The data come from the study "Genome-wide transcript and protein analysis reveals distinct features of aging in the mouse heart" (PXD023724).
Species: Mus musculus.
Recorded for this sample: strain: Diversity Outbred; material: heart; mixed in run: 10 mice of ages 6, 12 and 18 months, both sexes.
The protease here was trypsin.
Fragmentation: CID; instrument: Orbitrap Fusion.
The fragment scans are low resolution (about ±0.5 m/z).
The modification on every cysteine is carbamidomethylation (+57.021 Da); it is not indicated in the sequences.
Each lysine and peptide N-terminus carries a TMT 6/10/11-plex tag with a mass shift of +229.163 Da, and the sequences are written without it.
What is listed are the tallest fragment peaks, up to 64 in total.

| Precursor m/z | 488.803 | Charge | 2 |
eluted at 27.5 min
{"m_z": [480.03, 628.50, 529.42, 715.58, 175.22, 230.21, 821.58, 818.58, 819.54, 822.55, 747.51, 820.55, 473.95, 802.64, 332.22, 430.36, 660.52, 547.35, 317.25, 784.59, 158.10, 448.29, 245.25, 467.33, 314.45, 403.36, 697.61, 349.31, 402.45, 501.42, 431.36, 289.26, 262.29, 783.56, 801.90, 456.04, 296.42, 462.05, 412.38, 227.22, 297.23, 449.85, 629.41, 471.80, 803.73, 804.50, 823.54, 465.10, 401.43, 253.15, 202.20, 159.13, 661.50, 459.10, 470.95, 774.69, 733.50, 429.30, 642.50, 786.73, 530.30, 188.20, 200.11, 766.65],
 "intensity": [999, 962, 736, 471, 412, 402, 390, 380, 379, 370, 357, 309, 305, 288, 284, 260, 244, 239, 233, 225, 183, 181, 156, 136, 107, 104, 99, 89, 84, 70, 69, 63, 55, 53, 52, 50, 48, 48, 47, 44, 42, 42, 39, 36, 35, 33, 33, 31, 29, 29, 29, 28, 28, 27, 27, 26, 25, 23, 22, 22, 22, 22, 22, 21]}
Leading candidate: SLVVSSR - 99%
Bond coverage: 6 of 6
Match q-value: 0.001
Taxon: Mus musculus
Neutral mass: 975.591 Da
Order not fixed by the main ion series: none
Assignments: [(175.22, "y1"), (262.29, "y2"), (349.31, "y3"), (448.29, "y4"), (547.35, "y5"), (660.52, "y6"), (317.25, "b1"), (430.36, "b2"), (529.42, "b3"), (628.50, "b4"), (715.58, "b5"), (802.64, "b6"), (158.10, "y1-NH3"), (245.25, "y2-NH3"), (332.22, "y3-NH3"), (642.50, "y6-H2O"), (412.38, "b2-H2O"), (697.61, "b5-H2O"), (784.59, "b6-H2O"), (289.26, "a1"), (402.45, "a2"), (501.42, "a3"), (480.03, "precursor-H2O++"), (629.41, "b4 13C"), (661.50, "y6 13C"), (803.73, "b6 13C")]